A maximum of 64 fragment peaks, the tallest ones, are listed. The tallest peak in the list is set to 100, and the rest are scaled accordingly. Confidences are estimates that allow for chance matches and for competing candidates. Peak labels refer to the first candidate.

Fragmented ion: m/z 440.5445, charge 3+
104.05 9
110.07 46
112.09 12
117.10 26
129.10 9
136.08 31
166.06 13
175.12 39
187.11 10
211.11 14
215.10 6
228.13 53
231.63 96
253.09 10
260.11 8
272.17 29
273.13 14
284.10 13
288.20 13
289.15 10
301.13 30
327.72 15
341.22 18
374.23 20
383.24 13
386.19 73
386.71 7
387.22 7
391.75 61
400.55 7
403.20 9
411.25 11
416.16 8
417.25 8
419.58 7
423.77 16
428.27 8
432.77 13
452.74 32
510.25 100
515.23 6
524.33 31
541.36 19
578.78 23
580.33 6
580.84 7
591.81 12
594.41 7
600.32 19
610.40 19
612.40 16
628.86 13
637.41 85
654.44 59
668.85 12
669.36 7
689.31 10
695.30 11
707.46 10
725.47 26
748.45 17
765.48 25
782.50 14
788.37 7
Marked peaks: 104.05 is immonium M; 110.07 is immonium H; 112.09 is immonium R-NH3; 136.08 is immonium Y; 175.12 is y1; 231.63 is y3 2+; 273.13 is a2; 289.15 is y4 2+; 301.13 is b2; 386.19 is y9 3+; 403.20 is y6 2+; 416.16 is b3; 452.74 is y7 2+; 510.25 is y8 2+; 515.23 is b4; 578.78 is y9 2+; 689.31 is y5-NH3; 788.37 is y6-NH3
First choice: YHDVVEDMRR - almost certain
PTMs: none
Molecular formula: C55H86N18O18S
Theoretical neutral mass: 1318.6088 Da
Explained intensity: 40%
Measured neutral mass: 1318.612 Da

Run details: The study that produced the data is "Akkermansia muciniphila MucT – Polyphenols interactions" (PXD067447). The specimen is from Akkermansia muciniphila ATCC BAA-835. Digested with trypsin. The mass spectrometer used was Orbitrap Exploris 480, with HCD as the fragmentation method.